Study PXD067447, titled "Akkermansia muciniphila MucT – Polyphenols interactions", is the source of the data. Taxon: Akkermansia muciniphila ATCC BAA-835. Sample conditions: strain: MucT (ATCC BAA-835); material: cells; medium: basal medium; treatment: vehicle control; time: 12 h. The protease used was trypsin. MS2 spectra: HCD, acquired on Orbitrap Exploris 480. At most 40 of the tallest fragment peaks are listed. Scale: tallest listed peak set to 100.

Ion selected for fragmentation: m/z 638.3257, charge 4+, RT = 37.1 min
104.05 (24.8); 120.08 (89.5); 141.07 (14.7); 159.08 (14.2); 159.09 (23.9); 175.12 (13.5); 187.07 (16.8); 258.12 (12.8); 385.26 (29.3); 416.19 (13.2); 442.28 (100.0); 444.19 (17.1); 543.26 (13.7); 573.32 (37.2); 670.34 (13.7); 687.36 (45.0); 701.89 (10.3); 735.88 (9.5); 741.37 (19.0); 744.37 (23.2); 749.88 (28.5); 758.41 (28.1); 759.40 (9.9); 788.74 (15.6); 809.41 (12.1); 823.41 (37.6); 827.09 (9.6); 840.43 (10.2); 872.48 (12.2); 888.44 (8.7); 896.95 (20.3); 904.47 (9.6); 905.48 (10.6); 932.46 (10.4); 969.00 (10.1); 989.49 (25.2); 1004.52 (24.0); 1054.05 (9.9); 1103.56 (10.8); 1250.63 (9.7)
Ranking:
  ADAWVAEKGSRPMVFFANMGPLR: near certain, 99%
Elemental formula: C115H176N32O30S2 | Matched intensity: 85% | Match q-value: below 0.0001 | Observed mass: 2549.274 Da | Order not fixed by the main ion series: A3-W4, G9-V14, P21-L22
Assignments: 175.12 [y1], 385.26 [y3], 442.28 [y4], 573.32 [y5], 687.36 [y6], 905.48 [y8], 840.43 [y15++], 904.47 [y16++], 969.00 [y17++], 1004.52 [y18++], 1054.05 [y19++], 788.74 [y21+++], 827.09 [y22+++], 187.07 [b2], 444.19 [b4], 543.26 [b5], 749.88 [b14++], 823.41 [b15++], 896.95 [b16++], 932.46 [b17++], 989.49 [b18++], 670.34 [y6-NH3], 741.37 [y7-NH3], 888.44 [y8-NH3], 1250.63 [b12-H2O], 159.08 [a2], 416.19 [a4], 258.12 [int. AW], 104.05 [Imm-M], 120.08 [Imm-F], 159.09 [Imm-W]